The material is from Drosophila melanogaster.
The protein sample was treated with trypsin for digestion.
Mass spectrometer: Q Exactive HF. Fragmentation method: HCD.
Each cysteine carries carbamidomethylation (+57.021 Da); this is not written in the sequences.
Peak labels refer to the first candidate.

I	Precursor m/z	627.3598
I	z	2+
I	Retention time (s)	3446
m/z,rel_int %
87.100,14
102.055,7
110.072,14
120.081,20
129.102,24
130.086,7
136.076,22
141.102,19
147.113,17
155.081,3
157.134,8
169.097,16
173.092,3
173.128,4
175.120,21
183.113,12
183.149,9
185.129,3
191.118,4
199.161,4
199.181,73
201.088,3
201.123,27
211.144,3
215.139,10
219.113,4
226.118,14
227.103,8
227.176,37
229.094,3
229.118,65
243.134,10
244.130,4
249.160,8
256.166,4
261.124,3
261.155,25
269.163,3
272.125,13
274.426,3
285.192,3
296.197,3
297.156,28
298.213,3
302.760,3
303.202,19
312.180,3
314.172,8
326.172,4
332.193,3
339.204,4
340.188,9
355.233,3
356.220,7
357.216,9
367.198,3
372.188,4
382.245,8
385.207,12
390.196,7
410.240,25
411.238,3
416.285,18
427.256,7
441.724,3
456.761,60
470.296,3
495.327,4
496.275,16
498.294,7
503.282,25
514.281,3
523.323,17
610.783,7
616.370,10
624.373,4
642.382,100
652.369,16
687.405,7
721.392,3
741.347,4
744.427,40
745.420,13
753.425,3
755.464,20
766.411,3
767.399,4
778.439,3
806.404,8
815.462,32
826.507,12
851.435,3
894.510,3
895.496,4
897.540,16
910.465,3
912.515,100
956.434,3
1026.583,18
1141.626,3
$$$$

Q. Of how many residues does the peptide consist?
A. 12 residues long.

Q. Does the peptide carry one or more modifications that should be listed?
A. No, there is none to report.

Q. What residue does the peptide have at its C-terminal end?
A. K = lysine.

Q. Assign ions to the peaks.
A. 147.113 y(1) +K; 261.155 y(2) +N; 390.196 y(3) +E; 503.282 y(4) +L; 616.370 y(5) +I; 687.405 y(6) +A; 744.427 y(7) +G; 815.462 y(8) +A; 912.515 y(9) +P; 456.761 y(9)^2+; 229.118 b(2) +ID; 129.102 y(1)-H2O; 130.086 y(1)-NH3; 244.130 y(2)-NH3; 372.188 y(3)-H2O; 894.510 y(9)-H2O; 895.496 y(9)-NH3; 201.123 a(2); 226.118 int PAG; 297.156 int PAGA; 298.213 int AIL; 326.172 int DIP; 339.204 int IPAG; 355.233 int GAIL; 356.220 int ILE; 410.240 int PAGAI; 427.256 int AILE; 523.323 int PAGAIL; 102.055 immonium E

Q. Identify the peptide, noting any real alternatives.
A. IDIPAGAILENK
ID confidence: 99%

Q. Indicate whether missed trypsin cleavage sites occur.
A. Missed sites: 0.